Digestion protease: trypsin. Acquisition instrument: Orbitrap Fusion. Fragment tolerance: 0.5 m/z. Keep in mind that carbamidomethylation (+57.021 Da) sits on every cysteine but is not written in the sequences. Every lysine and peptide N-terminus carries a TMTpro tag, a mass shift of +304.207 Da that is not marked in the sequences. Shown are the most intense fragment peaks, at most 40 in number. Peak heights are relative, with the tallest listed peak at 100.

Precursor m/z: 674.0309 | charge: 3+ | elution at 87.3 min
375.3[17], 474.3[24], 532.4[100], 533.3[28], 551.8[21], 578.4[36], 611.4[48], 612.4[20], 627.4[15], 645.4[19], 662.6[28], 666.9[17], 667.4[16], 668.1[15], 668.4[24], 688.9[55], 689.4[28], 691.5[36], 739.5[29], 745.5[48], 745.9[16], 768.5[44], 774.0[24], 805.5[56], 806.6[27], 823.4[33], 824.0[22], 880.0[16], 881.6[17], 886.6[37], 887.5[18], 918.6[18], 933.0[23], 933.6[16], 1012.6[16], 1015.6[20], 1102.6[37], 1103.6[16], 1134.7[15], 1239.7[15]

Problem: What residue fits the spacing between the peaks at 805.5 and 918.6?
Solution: The peaks are 113.1 apart, matching leucine or isoleucine (L/I) with residue mass 113.1.

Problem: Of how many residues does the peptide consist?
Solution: 15 residues.

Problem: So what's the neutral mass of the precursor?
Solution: It is 2019.071 Da, since (m/z − 1.00728) × 3 gives that value.

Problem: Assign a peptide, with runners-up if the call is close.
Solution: DGTINLSEFQHVISR [99%]

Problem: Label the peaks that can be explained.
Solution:
375.3  y3+
474.3  y4+
551.8  y9++
578.4  b3+
611.4  y5+
612.4  y5+ isotope
668.4  precursor-H2O+++
691.5  b4+
739.5  y6+
774.0  b11++
805.5  b5+
806.6  b5+ isotope
823.4  b12++
880.0  b13++
886.6  y7+
887.5  y7+ isotope
918.6  b6+
1015.6  y8+
1102.6  y9+
1103.6  y9+ isotope
1134.7  b8+

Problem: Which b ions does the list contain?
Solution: b3, b4, b5, b6, b8, b11, b12 and b13.

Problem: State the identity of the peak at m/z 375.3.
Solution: m/z 375.3 is y3+: the last 3 residues (ISR), charge 1+.